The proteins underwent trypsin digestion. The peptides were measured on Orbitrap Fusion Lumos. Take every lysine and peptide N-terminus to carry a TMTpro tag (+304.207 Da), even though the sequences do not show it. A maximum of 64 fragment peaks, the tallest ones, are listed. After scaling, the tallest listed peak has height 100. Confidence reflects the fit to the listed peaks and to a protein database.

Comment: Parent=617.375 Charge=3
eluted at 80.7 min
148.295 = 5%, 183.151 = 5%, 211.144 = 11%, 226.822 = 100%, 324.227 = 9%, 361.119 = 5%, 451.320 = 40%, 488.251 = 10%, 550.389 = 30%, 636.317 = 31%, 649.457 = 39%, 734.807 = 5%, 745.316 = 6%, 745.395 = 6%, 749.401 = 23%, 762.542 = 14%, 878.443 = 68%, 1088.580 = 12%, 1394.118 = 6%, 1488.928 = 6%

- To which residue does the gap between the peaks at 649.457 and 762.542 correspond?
  The peaks are 113.085 apart, matching leucine or isoleucine (L/I) with residue mass 113.084.

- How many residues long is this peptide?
  Peptide length = 11 residues.

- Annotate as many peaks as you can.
  - 451.320: y(1) +K
- 550.389: y(2) +V
- 649.457: y(3) +V
- 762.542: y(4) +I
- 636.317: b(3) +ESD
- 749.401: b(4) +I
- 878.443: b(5) +E
- 1088.580: b(7) +PL
- 183.151: PL-CO internal
- 211.144: PL internal
- 324.227: PLI internal

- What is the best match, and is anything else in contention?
  ESDIEPLIVVK
How sure: 0.99
Alternative assignments: none in contention

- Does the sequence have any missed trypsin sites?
  There are none.

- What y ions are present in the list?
  y1, y2, y3 and y4.

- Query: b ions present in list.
  b3, b4, b5 and b7.